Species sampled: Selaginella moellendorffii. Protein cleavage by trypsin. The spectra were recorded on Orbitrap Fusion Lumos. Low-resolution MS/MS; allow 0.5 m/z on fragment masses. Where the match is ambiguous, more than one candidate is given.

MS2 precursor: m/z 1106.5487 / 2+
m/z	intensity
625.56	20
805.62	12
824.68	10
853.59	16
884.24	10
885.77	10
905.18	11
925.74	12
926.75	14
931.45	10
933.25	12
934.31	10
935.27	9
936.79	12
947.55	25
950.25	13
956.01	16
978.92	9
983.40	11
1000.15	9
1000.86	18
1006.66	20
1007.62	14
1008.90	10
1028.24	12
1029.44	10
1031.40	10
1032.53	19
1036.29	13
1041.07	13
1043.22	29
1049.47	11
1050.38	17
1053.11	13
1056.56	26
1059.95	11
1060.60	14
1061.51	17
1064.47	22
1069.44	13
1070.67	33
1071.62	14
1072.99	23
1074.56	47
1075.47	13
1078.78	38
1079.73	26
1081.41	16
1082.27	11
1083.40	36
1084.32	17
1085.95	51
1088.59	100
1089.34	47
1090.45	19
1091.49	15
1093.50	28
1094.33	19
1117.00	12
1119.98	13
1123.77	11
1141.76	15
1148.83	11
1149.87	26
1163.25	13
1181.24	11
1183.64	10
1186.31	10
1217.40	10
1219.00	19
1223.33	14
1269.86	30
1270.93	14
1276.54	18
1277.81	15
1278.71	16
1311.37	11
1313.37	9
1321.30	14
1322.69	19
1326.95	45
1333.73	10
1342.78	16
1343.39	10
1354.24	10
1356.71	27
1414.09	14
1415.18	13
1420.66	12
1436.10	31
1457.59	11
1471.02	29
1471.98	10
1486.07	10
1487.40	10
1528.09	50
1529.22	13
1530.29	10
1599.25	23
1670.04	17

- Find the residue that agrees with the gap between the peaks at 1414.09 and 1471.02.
  For a gap of 56.93, the match is glycine (G), with residue mass 57.02.

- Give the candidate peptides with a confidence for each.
  LSLNDAAGGSGPTAFYTEVVDK (probable)

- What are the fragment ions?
  853.59 -> y7 | 925.74 -> b11-H2O | 1000.86 -> y8 | 1050.38 -> y21 2+ | 1123.77 -> b13-H2O | 1141.76 -> b13 | 1269.86 -> y11 | 1270.93 -> y11 isotope | 1326.95 -> y12 | 1414.09 -> y13 | 1415.18 -> y13 isotope | 1471.02 -> y14 | 1471.98 -> y14 isotope | 1528.09 -> y15 | 1529.22 -> y15 isotope | 1670.04 -> y17

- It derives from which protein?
  C2 domain-containing protein (SELMODRAFT_227734, D8R8T6), residues 63 to 84 (other genes whose proteins hold it: 1).